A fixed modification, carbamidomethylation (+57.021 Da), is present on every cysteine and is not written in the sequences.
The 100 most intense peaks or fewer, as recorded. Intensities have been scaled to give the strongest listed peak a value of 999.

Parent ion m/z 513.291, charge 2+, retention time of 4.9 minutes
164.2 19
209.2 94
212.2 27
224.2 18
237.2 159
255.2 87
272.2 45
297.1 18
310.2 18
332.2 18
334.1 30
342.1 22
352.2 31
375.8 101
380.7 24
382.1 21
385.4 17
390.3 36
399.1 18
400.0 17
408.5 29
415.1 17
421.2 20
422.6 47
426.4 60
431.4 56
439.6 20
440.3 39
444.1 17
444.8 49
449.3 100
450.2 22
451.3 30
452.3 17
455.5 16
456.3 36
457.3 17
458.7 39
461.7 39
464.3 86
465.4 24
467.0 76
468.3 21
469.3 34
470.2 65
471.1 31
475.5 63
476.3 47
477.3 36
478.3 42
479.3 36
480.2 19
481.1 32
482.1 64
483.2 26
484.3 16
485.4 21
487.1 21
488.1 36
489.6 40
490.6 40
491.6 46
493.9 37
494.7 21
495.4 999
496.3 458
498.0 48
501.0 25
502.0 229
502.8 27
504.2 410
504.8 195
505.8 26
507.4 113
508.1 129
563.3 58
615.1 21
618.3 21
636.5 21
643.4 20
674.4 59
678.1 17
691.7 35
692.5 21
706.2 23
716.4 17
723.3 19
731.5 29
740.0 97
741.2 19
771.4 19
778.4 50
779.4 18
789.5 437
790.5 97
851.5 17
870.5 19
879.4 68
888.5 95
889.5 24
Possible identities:
1. HVDGKVSGVK (prob. 0.99)
Modified residues: none; Molecular formula: C44H76N14O14; Monoisotopic mass: 1024.5665 Da; Matched intensity: 25%; Cleavages seen: 5 of 9; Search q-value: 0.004; Residues whose order the peaks leave open: G4-V6, S7-V9
Peak labels: a2 209.2 | b2 237.2 | b3-H2O 334.1 | b3 352.2 | y4 390.3 | prec-H2O²⁺ 504.2 | b6-H2O 618.3 | b6 636.5 | y7 674.4 | y8 789.5 | y8 M+1 790.5 | b9 879.4 | y9 888.5 | y9 M+1 889.5

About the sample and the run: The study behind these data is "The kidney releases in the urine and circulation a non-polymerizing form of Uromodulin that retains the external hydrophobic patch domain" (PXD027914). Source species: Homo sapiens. Sample conditions: method: Orbitrap Fusion Lumos, chymotrypsin digest, CID. Protease used: chymotrypsin. Note that fragmentation was by CID. The fragment scans are low resolution (about ±0.5 m/z).